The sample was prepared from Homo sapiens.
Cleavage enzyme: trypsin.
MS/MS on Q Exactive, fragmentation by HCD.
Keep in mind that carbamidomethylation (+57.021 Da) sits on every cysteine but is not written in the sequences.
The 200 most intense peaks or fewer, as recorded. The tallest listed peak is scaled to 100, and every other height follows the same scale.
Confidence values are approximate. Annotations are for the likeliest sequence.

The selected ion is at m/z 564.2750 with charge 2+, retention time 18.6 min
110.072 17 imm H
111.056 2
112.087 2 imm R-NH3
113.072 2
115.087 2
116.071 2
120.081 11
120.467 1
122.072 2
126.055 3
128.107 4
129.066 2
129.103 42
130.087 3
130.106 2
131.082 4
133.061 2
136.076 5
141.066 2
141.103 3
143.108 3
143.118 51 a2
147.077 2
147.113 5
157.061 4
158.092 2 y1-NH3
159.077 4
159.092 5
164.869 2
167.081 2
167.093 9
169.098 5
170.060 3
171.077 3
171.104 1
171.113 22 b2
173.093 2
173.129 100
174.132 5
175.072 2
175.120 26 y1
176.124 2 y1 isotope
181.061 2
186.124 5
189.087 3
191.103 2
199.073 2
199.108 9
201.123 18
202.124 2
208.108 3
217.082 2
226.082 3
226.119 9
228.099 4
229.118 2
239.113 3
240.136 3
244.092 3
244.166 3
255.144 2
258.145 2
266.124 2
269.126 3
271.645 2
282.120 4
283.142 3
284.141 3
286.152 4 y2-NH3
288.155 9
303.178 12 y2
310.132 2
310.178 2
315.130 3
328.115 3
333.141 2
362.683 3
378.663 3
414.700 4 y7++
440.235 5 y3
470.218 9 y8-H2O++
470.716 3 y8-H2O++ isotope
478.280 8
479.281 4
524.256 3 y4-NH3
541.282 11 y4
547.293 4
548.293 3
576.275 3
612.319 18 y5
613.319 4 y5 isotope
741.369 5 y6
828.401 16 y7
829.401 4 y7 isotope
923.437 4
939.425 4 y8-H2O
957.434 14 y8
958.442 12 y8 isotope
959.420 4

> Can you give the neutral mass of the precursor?
Result 1126.535 Da; calc: (m/z − 1.00728) × 2.

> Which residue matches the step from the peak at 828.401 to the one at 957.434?
Between the peaks lies a gap of 129.033, matching glutamate (E), for which the residue mass is 129.043.

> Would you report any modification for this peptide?
No, none to report.

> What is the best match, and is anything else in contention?
AVESEATHQR [99%]

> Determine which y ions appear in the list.
y1, y2, y3, y4, y5, y6, y7 and y8.

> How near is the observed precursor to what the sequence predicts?
The error is -1.1 ppm relative to the theoretical m/z of 564.2756.

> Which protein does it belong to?
DNA repair protein RAD52 homolog (RAD52, P43351), residues 248 to 257.